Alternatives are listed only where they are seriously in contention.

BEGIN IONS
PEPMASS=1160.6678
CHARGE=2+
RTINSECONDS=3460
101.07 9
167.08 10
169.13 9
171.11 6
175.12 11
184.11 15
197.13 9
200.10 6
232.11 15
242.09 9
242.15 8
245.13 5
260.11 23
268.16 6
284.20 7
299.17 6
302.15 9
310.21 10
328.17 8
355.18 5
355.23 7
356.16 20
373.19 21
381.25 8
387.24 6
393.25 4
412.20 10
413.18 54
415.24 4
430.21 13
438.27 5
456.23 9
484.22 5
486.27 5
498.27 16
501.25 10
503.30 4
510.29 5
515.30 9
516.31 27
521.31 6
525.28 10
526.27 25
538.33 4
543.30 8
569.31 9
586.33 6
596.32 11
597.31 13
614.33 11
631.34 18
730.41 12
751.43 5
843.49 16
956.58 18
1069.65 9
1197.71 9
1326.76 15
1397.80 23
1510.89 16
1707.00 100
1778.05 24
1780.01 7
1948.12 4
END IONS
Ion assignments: 101.07 a1 | 169.13 internal-PV-CO | 171.11 internal-LG | 175.12 y1 | 197.13 internal-PV | 232.11 a2 | 242.09 b2-H2O | 242.15 internal-QL | 245.13 internal-ML | 260.11 b2 | 268.16 internal-APV | 284.20 internal-LGL | 302.15 internal-MLG | 310.21 internal-PVL | 355.18 b3-H2O | 355.23 internal-QLL | 356.16 b3-NH3 | 373.19 b3 | 381.25 internal-LAPV | 412.20 b4-H2O | 413.18 b4-NH3 | 415.24 internal-MLGL | 430.21 b4 | 510.29 internal-PVLAE | 515.30 a5 | 516.31 y4 | 525.28 b5-H2O | 526.27 b5-NH3 | 543.30 b5 | 596.32 b6-H2O | 597.31 b6-NH3 | 614.33 b6 | 631.34 y5 | 730.41 y6 | 843.49 y7 | 956.58 y8 | 1069.65 y9 | 1197.71 y10 | 1326.76 y11 | 1397.80 y12 | 1510.89 y13 | 1707.00 y15 | 1778.05 y16
Shortlist:
1. QMLGLAPVLAEQLLLVDEVIR (confident, 99%)
Modified residues: none | Monoisotopic mass: 2319.3236 Da | Residues the ladder does not order: Q1-M2, P7-V8, E18-I20

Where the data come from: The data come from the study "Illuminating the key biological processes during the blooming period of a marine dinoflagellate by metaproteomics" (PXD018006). Species of origin: Prorocentrum donghaiense. Metaproteomic comparison of field-collected cells of the bloom-forming marine dinoflagellate Prorocentrum donghaiense at non-bloom, mid-bloom and late-bloom stages, asking how high biomass growth is sustained under low CO2 and inorganic nutrients. The deposited runs appear to be high-pH fractions of peptide samples. Sample conditions: material: cells (field phytoplankton); setting: coastal sea, dinoflagellate bloom area; extract: tryptic peptides, high-pH reversed-phase fraction. Digest: trypsin. Measured on Q Exactive HF (HCD).